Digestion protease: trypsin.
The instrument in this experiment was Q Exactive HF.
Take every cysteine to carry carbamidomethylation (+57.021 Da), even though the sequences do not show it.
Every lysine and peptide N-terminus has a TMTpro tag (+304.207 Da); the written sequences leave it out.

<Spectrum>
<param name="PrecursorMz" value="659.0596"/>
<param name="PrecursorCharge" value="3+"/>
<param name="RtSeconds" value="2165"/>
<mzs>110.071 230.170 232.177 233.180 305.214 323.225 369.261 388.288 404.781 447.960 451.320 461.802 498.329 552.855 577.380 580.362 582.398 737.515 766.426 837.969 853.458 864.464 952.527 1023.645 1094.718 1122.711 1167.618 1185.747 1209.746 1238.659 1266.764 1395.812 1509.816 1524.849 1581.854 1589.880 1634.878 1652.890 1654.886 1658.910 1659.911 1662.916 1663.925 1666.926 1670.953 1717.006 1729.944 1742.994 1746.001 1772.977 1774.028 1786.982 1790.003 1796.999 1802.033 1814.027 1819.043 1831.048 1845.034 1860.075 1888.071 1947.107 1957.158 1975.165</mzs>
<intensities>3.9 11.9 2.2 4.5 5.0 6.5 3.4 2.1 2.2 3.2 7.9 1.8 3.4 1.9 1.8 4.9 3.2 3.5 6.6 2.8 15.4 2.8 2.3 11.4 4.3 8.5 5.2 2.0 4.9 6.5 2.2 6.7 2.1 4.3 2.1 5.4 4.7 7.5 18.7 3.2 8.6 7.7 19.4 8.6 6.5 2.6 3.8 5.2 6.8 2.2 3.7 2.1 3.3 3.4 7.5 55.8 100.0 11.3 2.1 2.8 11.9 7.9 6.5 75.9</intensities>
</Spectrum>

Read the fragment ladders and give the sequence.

Precursor record: m/z 659.0596 | charge 3+ | neutral mass 1974.157 Da.

The y ladder begins at 19.018 (water plus a proton) and is read from the C-terminus:
y1 451.320: +432.302 = K(+304.21)
y2 580.362: +129.042 = E
y? 766.426: +186.064 = possibly W, or A + D, or E + G (order not shown)
y? 853.458: +87.032 = S
y? 952.527: +99.069 = V
y? 1167.618: +215.091 = possibly N + T, or Q + S (order not shown)
y? 1238.659: +71.041 = A
Mass difference, last y ion to MH+: 736.51 = K(+304.21) with the terminal +304.21

Beginning at a proton (1.007), read the b ions from the N-terminus:
b1 737.515: +736.508 = K(+304.21) with the terminal +304.21
b? 1023.645: +286.130 = a stretch of undetermined residues
b? 1122.711: +99.066 = V
b? 1209.746: +87.035 = S
b? 1266.764: +57.018 = G
b? 1395.812: +129.048 = E
b? 1524.849: +129.037 = E
Going from the last b ion to the whole peptide (MH+ minus water): 432.30 = K(+304.21)

The steps fix KA[gap 215.091]VSGEEK, where a mass stands for residues that they leave open.

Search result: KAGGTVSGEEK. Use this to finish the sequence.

- GGT: calculated 215.091, observed 215.091
Calculated mass 1974.157 Da; observed 1974.157 Da.

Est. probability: 0.99
Explained peaks: 451.320 [y1]; 580.362 [y2]; 766.426 [y4]; 853.458 [y5]; 952.527 [y6]; 1167.618 [y9]; 1238.659 [y10]; 737.515 [b1]; 369.261 [b1^2]; 404.781 [b2^2]; 461.802 [b4^2]; 1023.645 [b5]; 1122.711 [b6]; 1209.746 [b7]; 1266.764 [b8]; 1395.812 [b9]; 1524.849 [b10]; 552.855 [b6-18^2]; 1094.718 [a6]; 1975.165 [p]; 305.214 [cleaved tag]